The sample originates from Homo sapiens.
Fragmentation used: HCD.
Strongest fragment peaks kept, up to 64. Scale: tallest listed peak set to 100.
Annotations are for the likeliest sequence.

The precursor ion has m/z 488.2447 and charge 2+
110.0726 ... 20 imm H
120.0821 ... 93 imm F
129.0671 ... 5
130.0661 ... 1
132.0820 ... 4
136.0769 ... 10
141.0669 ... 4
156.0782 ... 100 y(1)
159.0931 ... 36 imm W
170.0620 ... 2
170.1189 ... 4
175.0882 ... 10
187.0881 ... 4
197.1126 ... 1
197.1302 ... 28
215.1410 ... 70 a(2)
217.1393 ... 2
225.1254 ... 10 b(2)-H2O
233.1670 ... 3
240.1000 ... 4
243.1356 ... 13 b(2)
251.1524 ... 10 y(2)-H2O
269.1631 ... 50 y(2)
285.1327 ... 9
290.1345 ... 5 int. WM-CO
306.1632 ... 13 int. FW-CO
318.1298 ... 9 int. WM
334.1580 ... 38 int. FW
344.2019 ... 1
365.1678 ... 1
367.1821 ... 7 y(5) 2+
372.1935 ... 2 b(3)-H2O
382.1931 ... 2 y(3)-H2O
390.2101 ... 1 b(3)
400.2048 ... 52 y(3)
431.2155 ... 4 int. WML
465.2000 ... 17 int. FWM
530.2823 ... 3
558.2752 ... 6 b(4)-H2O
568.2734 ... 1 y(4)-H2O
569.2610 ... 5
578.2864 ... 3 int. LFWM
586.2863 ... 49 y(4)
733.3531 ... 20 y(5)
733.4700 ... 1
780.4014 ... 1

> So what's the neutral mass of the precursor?
Evaluating 2 × (m/z − 1.00728) gives 974.475 Da.

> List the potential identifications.
1. ELFWMLH, probability 0.99

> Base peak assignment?
Identity of m/z 156.0782: y(1) - the last residue (H), charge 1+.